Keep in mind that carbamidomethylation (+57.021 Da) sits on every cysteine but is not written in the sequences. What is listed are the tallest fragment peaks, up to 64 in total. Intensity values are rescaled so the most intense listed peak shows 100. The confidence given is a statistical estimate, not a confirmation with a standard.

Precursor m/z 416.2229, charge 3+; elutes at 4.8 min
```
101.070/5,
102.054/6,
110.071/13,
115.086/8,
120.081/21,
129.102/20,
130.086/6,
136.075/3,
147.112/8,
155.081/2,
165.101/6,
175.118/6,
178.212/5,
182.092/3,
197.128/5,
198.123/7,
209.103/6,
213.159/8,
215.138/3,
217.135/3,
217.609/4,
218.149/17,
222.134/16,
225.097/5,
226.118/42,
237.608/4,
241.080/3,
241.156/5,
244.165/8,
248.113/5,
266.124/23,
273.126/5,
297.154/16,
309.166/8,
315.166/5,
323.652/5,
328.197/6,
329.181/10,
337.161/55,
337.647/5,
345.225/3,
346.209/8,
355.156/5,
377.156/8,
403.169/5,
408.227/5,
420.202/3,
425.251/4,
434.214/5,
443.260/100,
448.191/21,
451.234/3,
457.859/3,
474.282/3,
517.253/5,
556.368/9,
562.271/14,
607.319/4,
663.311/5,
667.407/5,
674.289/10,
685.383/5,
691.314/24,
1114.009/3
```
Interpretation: GAHAPQELPQAK (confidence 99%)
Modifications: none
Elemental formula: C54H87N17O17
Calculated monoisotopic mass: 1245.6466 Da
Precursor error: +0.2 ppm
Explained intensity: 70%
Bond coverage: 9 of 11
Neutral mass: 1245.647 Da
Annotated peaks:
```
101.070/5 (a2),
102.054/6 (Imm-E),
110.071/13 (Imm-H),
115.086/8 (unassigned),
120.081/21 (unassigned),
129.102/20 (y1-H2O),
130.086/6 (y1-NH3),
136.075/3 (unassigned),
147.112/8 (y1),
155.081/2 (unassigned),
165.101/6 (unassigned),
175.118/6 (unassigned),
178.212/5 (unassigned),
182.092/3 (unassigned),
197.128/5 (unassigned),
198.123/7 (internal PQ-CO),
209.103/6 (internal AH),
213.159/8 (unassigned),
215.138/3 (unassigned),
217.135/3 (unassigned),
217.609/4 (b5 2+),
218.149/17 (y2),
222.134/16 (y4 2+),
225.097/5 (unassigned),
226.118/42 (internal PQ),
237.608/4 (unassigned),
241.080/3 (unassigned),
241.156/5 (unassigned),
244.165/8 (unassigned),
248.113/5 (b3-H2O),
266.124/23 (b3),
273.126/5 (b6-NH3 2+),
297.154/16 (internal APQ),
309.166/8 (a4),
315.166/5 (unassigned),
323.652/5 (unassigned),
328.197/6 (y3-H2O),
329.181/10 (y3-NH3),
337.161/55 (b4),
337.647/5 (b7-NH3 2+),
345.225/3 (unassigned),
346.209/8 (y3),
355.156/5 (unassigned),
377.156/8 (unassigned),
403.169/5 (unassigned),
408.227/5 (unassigned),
420.202/3 (unassigned),
425.251/4 (y4-H2O),
434.214/5 (b5),
443.260/100 (y4),
448.191/21 (unassigned),
451.234/3 (b9 2+),
457.859/3 (unassigned),
474.282/3 (unassigned),
517.253/5 (unassigned),
556.368/9 (unassigned),
562.271/14 (b6),
607.319/4 (unassigned),
663.311/5 (unassigned),
667.407/5 (unassigned),
674.289/10 (b7-NH3),
685.383/5 (y6),
691.314/24 (b7),
1114.009/3 (unassigned)
```

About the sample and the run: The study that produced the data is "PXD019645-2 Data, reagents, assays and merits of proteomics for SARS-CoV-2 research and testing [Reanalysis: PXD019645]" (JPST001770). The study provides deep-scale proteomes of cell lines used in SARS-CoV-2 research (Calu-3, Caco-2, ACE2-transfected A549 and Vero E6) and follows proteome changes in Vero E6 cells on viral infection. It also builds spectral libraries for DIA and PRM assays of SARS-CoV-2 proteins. For digestion, trypsin was used. The mass spectrometer used for acquisition was Orbitrap Fusion Lumos.